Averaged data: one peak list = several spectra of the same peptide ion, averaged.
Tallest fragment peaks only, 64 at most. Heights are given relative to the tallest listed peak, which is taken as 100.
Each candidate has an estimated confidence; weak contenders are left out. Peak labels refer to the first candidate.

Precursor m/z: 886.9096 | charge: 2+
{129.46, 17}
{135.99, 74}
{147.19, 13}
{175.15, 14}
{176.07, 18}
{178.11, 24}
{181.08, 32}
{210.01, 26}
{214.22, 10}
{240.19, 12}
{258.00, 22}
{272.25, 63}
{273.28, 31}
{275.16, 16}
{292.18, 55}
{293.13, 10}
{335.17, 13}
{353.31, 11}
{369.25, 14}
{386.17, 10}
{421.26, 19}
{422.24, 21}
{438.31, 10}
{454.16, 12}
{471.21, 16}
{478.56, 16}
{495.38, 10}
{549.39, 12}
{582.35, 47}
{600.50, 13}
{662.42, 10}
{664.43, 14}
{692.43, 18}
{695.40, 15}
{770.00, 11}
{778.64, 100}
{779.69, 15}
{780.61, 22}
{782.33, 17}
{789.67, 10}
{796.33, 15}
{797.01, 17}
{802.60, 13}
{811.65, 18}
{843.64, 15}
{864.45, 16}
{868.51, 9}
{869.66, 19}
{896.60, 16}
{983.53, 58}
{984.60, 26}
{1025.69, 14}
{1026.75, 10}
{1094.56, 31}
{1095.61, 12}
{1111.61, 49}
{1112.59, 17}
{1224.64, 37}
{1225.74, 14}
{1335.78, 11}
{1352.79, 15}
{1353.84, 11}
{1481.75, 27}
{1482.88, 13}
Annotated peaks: 147.19 is y1, 335.17 is y3, 422.24 is y4, 582.35 is y5, 695.40 is y6, 782.33 is y7, 896.60 is y8, 983.53 is y9, 1111.61 is y10, 1224.64 is y11, 1352.79 is y12, 1481.75 is y13, 292.18 is b2, 421.26 is b3, 549.39 is b4, 662.42 is b5, 1094.56 is y10-NH3, 275.16 is b2-NH3, 984.60 is y9 13C, 1095.61 is y10-NH3 13C, 1112.59 is y10 13C, 1225.74 is y11 13C, 1353.84 is y12 13C, 1482.88 is y13 13C
ID: YQEQLQSNSIC(cam)SSTK
Certainty: very high, 99%
Modifications: carbamidomethylation on C11 | Elemental formula: C72H117N21O29S | Calculated monoisotopic mass: 1771.8047 Da | Backbone bonds with an ion: 12 of 14

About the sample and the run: The material is from Zea mays. The fragments were produced by HCD. MS2 resolution: low (0.5 m/z tolerance).